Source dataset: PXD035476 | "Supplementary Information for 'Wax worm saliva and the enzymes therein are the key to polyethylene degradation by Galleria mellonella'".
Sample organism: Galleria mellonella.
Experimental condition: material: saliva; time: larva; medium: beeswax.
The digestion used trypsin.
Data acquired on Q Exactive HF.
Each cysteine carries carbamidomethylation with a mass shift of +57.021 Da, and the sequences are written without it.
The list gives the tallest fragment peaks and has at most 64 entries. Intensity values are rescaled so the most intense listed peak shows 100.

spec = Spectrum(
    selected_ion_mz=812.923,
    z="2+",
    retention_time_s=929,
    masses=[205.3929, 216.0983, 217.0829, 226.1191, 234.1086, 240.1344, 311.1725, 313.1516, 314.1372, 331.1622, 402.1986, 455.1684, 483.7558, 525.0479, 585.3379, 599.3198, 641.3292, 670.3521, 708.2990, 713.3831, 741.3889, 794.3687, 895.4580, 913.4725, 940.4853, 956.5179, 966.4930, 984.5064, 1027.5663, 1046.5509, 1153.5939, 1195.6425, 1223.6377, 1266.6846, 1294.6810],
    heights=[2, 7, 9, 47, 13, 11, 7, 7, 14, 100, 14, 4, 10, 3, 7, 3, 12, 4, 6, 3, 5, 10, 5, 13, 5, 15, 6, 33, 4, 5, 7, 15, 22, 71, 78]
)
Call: IREEAAAATAPAAAPQS (confidence 99%)
PTMs: none
Elemental formula: C68H113N21O25
Cleavages seen: 8 of 16
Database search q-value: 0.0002
Precursor neutral mass: 1623.831 Da
Fragment assignments:
mz,ion
331.1622,y3
1294.6810,b14
1266.6846,a14
226.1191,int PQ
984.5064,b10
1223.6377,b13
956.5179,a10
1195.6425,a13
314.1372,y3-NH3
402.1986,y4
913.4725,b9
234.1086,y2
641.3292,y7
240.1344,int APA
483.7558,b10-H2O++
217.0829,y2-NH3
216.0983,y2-H2O
313.1516,y3-H2O
311.1725,int APAA
966.4930,b10-H2O
895.4580,b9-H2O
741.3889,b7
670.3521,b6
599.3198,b5